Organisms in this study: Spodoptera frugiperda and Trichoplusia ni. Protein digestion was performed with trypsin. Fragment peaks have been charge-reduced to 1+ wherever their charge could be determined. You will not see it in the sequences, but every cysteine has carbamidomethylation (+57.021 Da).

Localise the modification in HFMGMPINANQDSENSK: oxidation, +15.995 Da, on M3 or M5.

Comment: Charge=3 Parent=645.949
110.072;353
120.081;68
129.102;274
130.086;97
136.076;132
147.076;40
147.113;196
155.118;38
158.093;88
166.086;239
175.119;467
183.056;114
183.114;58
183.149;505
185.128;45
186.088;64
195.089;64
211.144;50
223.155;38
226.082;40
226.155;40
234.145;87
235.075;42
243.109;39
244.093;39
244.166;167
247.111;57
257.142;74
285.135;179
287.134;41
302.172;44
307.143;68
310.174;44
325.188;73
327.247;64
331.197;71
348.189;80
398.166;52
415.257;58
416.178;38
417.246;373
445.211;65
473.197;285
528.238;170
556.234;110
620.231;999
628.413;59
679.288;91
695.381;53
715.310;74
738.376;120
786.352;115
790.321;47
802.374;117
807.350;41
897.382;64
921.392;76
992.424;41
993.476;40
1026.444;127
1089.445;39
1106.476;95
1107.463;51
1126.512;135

The residue carrying it is M5: HFMGM[+15.9949]PINANQDSENSK. What is seen for b3 at 416.178 and b4 at 473.197 fits M5 and does not fit M3.

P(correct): 99%
What each peak is:
147.11,y1
234.15,y2
348.19,y3
679.29,y6
807.35,y7
921.39,y8
992.42,y9
1106.48,y10
285.14,b2
416.18,b3
473.20,b4
620.23,b5
129.10,y1-H2O
130.09,y1-NH3
166.09,y3-NH3++
790.32,y7-NH3
1089.45,y10-NH3
398.17,b3-H2O
556.23,b5-CH4SO
257.14,a2
158.09,internal NA-CO
183.15,internal PI-CO
186.09,internal NA
211.14,internal PI
243.11,internal NQ
244.09,internal QD
325.19,internal PIN
110.07,H immonium
120.08,F immonium